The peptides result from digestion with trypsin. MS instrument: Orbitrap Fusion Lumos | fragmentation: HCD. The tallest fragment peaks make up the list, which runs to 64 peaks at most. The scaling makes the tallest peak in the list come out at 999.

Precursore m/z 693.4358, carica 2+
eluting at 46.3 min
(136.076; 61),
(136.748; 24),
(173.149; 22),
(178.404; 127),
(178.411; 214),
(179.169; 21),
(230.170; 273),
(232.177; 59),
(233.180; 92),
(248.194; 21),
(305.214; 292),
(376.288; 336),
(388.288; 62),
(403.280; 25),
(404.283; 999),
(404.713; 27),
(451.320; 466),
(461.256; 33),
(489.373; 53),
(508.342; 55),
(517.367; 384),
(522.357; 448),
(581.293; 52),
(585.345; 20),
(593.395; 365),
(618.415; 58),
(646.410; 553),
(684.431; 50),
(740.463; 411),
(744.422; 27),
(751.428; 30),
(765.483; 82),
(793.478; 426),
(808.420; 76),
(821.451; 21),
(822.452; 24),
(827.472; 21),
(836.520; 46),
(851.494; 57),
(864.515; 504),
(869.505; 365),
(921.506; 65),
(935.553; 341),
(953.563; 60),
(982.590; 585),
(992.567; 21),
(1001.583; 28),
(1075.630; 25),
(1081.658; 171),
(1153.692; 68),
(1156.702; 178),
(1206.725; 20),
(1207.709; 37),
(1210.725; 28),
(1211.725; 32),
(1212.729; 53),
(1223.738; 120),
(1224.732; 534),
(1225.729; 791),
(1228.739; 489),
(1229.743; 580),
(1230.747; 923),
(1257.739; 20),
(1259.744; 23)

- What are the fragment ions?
  451.320: y(1) +K(+304.21)
522.357: y(2) +A
593.395: y(3) +A
740.463: y(4) +F
869.505: y(5) +E
982.590: y(6) +I
404.283: b(1) +(+304.21)-V
517.367: b(2) +I
646.410: b(3) +E
793.478: b(4) +F
864.515: b(5) +A
935.553: b(6) +A
851.494: y(5)-H2O
376.288: a(1)
489.373: a(2)
618.415: a(3)
765.483: a(4)
836.520: a(5)
684.431: precursor-H2O^2+
305.214: whole tag

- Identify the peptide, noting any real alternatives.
  1. (+304.21)-VIEFAAK(+304.21) | confident, 99%

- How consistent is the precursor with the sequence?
  Taking 693.4360 as the calculated m/z, the error equals -0.3 ppm.